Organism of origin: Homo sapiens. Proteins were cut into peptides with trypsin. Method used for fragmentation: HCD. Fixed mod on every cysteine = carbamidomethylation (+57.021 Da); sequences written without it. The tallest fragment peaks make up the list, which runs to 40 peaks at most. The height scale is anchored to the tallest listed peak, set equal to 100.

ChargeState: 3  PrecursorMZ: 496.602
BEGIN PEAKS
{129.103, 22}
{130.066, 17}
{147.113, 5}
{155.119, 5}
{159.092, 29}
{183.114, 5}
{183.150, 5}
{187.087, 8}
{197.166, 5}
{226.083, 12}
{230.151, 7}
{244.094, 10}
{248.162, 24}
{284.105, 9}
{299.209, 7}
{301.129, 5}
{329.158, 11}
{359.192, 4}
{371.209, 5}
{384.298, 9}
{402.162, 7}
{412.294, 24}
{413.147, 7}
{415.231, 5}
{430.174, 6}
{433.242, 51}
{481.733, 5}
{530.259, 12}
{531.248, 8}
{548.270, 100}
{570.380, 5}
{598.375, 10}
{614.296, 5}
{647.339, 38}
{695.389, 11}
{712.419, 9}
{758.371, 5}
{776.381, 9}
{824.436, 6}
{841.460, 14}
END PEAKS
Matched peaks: y5+ at 548.27, y4+ at 433.24, y6+ at 647.34, imm W at 159.09, y2+ at 248.16, b4+ at 412.29, y1-H2O+ at 129.10, b7+ at 841.46, int(NE-H2O) at 226.08, y5-H2O+ at 530.26, b6-NH3+ at 695.39, b5+ at 598.38, int(NE) at 244.09, b6+ at 712.42, a4+ at 384.30, y7+ at 776.38, y5-NH3+ at 531.25, y2-H2O+ at 230.15, b3+ at 299.21, int(DGQT) at 402.16, int(WNE) at 430.17, b7-NH3+ at 824.44, int(WN) at 301.13, y4-H2O+ at 415.23, int(ALW) at 371.21, y1+ at 147.11, y7-H2O+ at 758.37, a5+ at 570.38, y3-NH3+ at 359.19
ID: KVALWNEVDGQTK (99%)
Share of listed intensity explained: 85% | Backbone bonds with an ion: 9 of 12 | Source protein: WD repeat-containing protein 44 (WDR44, Q5JSH3) | Protein's organism: Homo sapiens